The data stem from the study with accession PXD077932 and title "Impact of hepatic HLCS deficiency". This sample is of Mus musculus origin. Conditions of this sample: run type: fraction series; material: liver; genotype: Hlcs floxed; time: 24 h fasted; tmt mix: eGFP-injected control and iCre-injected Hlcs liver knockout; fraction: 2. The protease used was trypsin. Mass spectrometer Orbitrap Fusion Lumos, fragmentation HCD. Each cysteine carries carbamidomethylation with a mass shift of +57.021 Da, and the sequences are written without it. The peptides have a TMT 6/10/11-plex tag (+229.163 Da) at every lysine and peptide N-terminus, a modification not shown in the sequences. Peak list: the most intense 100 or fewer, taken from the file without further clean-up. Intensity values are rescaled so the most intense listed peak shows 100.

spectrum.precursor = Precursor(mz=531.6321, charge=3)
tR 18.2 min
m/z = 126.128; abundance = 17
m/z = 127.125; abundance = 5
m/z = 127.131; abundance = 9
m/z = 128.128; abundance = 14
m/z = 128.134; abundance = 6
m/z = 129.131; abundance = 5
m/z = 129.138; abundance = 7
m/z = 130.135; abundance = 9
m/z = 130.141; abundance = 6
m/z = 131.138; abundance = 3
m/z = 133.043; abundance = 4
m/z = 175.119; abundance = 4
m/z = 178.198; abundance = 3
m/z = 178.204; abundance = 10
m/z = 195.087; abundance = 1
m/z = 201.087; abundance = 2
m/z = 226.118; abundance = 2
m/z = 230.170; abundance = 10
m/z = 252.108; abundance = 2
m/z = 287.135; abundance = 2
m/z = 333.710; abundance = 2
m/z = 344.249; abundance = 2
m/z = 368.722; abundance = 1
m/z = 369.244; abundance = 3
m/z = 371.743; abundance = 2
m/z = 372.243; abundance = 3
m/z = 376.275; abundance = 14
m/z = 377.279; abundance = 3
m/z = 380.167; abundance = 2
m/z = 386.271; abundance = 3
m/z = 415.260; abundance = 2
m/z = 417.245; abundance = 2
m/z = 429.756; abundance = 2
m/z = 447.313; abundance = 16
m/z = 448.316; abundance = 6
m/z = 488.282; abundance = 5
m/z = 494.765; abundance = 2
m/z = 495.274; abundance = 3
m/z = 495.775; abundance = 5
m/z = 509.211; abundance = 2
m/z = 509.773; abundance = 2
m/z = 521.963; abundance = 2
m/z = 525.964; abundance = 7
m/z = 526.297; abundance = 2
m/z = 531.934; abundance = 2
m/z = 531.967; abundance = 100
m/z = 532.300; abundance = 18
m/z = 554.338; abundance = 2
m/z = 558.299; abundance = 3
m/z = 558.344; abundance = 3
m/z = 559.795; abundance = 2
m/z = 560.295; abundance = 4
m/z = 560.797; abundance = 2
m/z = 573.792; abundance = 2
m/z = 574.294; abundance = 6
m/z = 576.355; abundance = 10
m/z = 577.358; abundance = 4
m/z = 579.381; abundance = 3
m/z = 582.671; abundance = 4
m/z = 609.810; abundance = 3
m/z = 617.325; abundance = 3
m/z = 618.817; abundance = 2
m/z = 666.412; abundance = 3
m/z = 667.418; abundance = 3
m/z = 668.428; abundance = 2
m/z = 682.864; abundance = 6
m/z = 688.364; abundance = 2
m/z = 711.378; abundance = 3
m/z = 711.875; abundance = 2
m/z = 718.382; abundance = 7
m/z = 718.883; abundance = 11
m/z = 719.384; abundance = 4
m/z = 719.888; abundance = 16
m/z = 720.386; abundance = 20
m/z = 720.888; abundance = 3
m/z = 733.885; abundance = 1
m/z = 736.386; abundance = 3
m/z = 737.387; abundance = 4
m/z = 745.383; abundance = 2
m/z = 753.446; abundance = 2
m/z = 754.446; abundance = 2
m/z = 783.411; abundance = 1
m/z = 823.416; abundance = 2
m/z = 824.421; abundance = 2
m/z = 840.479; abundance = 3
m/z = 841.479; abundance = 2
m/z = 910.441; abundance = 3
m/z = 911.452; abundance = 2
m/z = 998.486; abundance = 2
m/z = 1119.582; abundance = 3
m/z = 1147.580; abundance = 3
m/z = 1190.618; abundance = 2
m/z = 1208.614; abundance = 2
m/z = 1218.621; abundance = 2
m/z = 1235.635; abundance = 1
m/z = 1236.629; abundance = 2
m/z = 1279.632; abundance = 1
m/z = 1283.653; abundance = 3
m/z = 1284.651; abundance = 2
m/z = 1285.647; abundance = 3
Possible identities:
1) RPLSSSCEAK [99%]
Mods: only the fixed ones
Formula: C61[13C]8H119N17[15N]2O21S
From protein: Phosphatase and actin regulator 4 (Phactr4, Q501J7)
Residues: 171-180
Organism: Mus musculus
Peak annotations:
m/z 376.275: y1
m/z 447.313: y2
m/z 576.355: y3
m/z 736.386: y4
m/z 823.416: y5
m/z 910.441: y6
m/z 386.271: b1
m/z 573.792: b8^2+
m/z 558.344: y3-H2O
m/z 579.381: b3-NH3
m/z 666.412: b4-NH3
m/z 333.710: b4-NH3^2+
m/z 753.446: b5-NH3
m/z 840.479: b6-NH3
m/z 133.043: C(cam) immonium
m/z 230.170: intact tag
m/z 126.128: reporter
m/z 127.125: reporter
m/z 127.131: reporter
m/z 128.128: reporter
m/z 128.134: reporter
m/z 129.131: reporter
m/z 129.138: reporter
m/z 130.135: reporter
m/z 130.141: reporter
m/z 131.138: reporter
m/z 377.279: y1 isotope
m/z 448.316: y2 isotope
m/z 577.358: y3 isotope
m/z 841.479: b6-NH3 isotope
m/z 911.452: y6 isotope